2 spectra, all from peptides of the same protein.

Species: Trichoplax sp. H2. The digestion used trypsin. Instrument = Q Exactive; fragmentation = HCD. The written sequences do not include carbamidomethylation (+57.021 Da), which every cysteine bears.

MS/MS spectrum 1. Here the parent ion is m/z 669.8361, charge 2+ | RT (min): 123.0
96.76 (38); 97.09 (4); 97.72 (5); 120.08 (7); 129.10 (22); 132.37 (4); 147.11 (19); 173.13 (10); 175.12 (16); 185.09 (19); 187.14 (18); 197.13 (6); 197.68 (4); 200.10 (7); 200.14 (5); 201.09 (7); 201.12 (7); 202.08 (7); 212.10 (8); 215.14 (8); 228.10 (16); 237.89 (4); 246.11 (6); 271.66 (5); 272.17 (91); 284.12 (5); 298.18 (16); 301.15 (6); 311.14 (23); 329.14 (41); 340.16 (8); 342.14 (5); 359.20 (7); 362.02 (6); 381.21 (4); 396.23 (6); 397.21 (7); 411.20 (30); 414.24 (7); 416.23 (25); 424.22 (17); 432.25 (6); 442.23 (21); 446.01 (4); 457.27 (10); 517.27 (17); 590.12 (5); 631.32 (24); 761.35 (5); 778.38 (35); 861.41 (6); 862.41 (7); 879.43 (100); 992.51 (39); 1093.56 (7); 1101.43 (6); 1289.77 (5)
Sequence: SGTTLTFNTGPSR
Match confidence: near certain
Fragment annotation:
| m/z | ion |
|---|---|
| 175.12 | y1 |
| 359.20 | y3 |
| 416.23 | y4 |
| 517.27 | y5 |
| 631.32 | y6 |
| 778.38 | y7 |
| 879.43 | y8 |
| 992.51 | y9 |
| 1093.56 | y10 |
| 246.11 | b3 |
| 761.35 | y7-NH3 |
| 861.41 | y8-H2O |
| 862.41 | y8-NH3 |
| 228.10 | b3-H2O |
| 329.14 | b4-H2O |
| 442.23 | b5-H2O |
| 185.09 | int. PS |
| 187.14 | int. TL-CO |
| 197.13 | int. TL-H2O |
| 215.14 | int. TL |
| 120.08 | imm(F) |

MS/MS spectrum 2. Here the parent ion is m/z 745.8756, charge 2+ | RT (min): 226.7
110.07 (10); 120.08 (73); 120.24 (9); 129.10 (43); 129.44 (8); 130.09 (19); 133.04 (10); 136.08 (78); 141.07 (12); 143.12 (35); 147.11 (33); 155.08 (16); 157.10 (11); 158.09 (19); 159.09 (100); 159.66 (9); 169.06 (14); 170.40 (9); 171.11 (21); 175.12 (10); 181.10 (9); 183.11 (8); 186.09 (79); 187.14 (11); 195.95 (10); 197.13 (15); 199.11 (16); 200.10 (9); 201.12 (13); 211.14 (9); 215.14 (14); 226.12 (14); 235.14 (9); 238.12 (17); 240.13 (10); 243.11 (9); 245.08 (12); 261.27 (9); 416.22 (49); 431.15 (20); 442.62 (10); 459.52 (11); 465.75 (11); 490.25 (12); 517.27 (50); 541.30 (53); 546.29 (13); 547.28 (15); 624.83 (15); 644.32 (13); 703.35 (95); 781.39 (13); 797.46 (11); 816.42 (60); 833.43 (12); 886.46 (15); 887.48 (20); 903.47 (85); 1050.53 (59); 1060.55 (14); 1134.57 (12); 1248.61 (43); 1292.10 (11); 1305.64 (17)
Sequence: NAGPTFSIWTGPSR
Match confidence: near certain
Fragment annotation:
| m/z | ion |
|---|---|
| 175.12 | y1 |
| 416.22 | y4 |
| 517.27 | y5 |
| 703.35 | y6 |
| 816.42 | y7 |
| 903.47 | y8 |
| 1050.53 | y9 |
| 624.83 | y11^2 |
| 1305.64 | y12 |
| 186.09 | b2 |
| 243.11 | b3 |
| 1134.57 | y10-NH3 |
| 644.32 | y12-H2O^2 |
| 169.06 | b2-NH3 |
| 158.09 | a2 |
| 155.08 | int. GP |
| 171.11 | int. PT-CO |
| 181.10 | int. PT-H2O |
| 183.11 | int. SI-H2O |
| 199.11 | int. PT |
| 201.12 | int. SI |
| 226.12 | int. AGP |
| 120.08 | imm(F) |
| 159.09 | imm(W) |

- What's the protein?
  MAM domain-containing protein (TRIADDRAFT_59475, B3S5U1, Trichoplax adhaerens).